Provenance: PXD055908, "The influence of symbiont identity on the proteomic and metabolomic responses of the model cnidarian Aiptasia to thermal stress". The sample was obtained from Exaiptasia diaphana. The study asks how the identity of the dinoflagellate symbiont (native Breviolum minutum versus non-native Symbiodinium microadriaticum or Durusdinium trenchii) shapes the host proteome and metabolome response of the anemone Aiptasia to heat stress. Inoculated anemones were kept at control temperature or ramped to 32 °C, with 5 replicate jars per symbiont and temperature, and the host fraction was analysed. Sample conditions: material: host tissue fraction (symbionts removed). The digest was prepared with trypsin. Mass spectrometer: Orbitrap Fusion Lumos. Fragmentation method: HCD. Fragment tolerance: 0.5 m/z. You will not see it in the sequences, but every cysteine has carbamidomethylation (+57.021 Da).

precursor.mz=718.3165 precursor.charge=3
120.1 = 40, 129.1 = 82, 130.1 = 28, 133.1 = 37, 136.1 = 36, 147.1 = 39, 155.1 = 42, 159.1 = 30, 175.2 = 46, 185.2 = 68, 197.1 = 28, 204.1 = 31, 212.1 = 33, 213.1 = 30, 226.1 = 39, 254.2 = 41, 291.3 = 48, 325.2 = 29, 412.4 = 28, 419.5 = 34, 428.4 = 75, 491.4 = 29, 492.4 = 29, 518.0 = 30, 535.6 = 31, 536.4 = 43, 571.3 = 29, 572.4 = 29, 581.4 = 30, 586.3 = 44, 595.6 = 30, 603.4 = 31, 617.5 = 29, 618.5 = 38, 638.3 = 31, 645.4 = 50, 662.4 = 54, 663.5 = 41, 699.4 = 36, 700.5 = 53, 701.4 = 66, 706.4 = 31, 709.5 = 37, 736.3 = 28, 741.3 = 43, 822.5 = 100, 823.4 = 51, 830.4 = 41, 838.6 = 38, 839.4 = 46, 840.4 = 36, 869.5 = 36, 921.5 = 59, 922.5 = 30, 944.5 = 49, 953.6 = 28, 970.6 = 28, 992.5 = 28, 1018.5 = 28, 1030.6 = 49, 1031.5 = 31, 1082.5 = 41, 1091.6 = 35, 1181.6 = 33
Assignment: AVHFDESTNCAVCGNSISGK 99%
Share of listed intensity explained: 26% | Backbone bonds with an ion: 9 of 19 | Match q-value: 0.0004 | Measured neutral mass: 2151.928 Da | Stretches of unproven order: A1-E6, S7-C10, G14-N15, S16-I17
Marked peaks:
120.1,imm. F
129.1,y1-H2O
147.1,y1
204.1,y2
291.3,y3
491.4,y5
581.4,b10++
662.4,y7
699.4,b6
822.5,y8
823.4,y8 iso1
869.5,b8-H2O
921.5,y9
922.5,y9 iso1